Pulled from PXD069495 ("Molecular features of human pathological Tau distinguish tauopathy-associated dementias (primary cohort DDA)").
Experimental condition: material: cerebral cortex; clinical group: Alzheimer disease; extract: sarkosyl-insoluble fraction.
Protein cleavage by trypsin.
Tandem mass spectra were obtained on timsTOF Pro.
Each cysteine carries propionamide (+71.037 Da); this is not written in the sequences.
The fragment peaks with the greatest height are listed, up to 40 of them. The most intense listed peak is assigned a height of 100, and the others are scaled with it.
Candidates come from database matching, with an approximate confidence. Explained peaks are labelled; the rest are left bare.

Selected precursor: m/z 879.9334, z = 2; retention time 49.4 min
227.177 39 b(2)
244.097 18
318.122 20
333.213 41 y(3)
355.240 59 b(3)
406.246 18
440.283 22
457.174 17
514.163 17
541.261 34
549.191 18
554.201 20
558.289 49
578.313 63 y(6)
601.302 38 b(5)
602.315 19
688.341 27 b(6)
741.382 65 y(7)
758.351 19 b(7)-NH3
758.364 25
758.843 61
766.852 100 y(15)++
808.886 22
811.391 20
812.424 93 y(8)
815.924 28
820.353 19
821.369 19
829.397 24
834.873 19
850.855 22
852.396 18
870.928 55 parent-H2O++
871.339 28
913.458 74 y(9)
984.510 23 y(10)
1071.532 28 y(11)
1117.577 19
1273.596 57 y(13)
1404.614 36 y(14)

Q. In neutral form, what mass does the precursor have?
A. (m/z − 1.00728) × 2 = 1757.852 Da.

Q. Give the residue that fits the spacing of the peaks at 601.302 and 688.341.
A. Delta = 87.039; match: serine (S) (residue mass 87.032).

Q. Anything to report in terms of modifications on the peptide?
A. No reportable modification.

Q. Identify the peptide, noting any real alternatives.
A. LLQMDSSATAYGSTVSK (confidence 0.99)

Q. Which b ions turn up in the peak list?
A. b2, b3, b5 and b6.